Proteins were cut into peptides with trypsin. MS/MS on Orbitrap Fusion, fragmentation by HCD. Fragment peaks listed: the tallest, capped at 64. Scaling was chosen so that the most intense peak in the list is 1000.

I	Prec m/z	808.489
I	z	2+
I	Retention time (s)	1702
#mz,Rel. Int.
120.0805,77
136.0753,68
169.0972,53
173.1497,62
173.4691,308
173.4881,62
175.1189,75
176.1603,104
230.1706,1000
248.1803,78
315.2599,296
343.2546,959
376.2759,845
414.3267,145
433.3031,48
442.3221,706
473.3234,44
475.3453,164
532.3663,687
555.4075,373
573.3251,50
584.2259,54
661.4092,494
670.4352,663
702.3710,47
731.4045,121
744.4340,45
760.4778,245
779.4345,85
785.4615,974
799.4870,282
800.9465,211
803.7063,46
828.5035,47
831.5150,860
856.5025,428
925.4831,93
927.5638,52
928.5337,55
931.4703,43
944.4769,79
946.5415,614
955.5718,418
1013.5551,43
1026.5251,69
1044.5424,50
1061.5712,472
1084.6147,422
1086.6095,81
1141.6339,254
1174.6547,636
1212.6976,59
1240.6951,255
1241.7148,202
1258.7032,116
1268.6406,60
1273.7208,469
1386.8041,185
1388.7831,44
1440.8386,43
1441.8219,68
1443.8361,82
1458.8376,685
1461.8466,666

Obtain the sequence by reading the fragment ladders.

The precursor sits at m/z 808.489 with charge 2+, so the neutral mass is 1614.963 Da.

y series, read from the C-terminus, beginning at water plus a proton (19.018):
y1 376.2759: +357.2581 = K(+229.16)
y2 475.3453: +99.0694 = V
y3 532.3663: +57.0210 = G
y4 661.4092: +129.0429 = E
y5 760.4778: +99.0686 = V
y6 831.5150: +71.0372 = A
y7 946.5415: +115.0265 = D
y8 1061.5712: +115.0297 = D
y9 1174.6547: +113.0835 = L/I
y10 1273.7208: +99.0661 = V
Last y -> MH+ (whole peptide): 342.25 = L/I with the terminal +229.16

The b-ion series, read from the N-terminus, with a start of 1.007 (one proton):
b1 343.2546: +342.2473 = L/I with the terminal +229.16
b2 442.3221: +99.0675 = V
b3 555.4075: +113.0854 = L/I
b4 670.4352: +115.0277 = D
b5 785.4615: +115.0263 = D
b6 856.5025: +71.0410 = A
b7 955.5718: +99.0693 = V
b8 1084.6147: +129.0429 = E
b9 1141.6339: +57.0192 = G
b10 1240.6951: +99.0612 = V
(MH+ - H2O) less the final b ion: 357.27 = K(+229.16)

The matching sequence is (tmt)-LVLDDAVEGVK(tmt), which has a calculated mass of 1614.960 Da. Telling L from I takes more than these masses.

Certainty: near certain, 99%
Fragment ions: 230.1706 = cleaved tag, 315.2599 = a1, 343.2546 = b1, 376.2759 = y1, 414.3267 = a2, 442.3221 = b2, 475.3453 = y2, 532.3663 = y3, 555.4075 = b3, 661.4092 = y4, 670.4352 = b4, 760.4778 = y5, 785.4615 = b5, 799.4870 = parent-H2O²⁺, 828.5035 = a6, 831.5150 = y6, 856.5025 = b6, 928.5337 = y7-H2O, 946.5415 = y7, 955.5718 = b7, 1044.5424 = y8-NH3, 1061.5712 = y8, 1084.6147 = b8, 1141.6339 = b9, 1174.6547 = y9, 1212.6976 = a10, 1240.6951 = b10, 1273.7208 = y10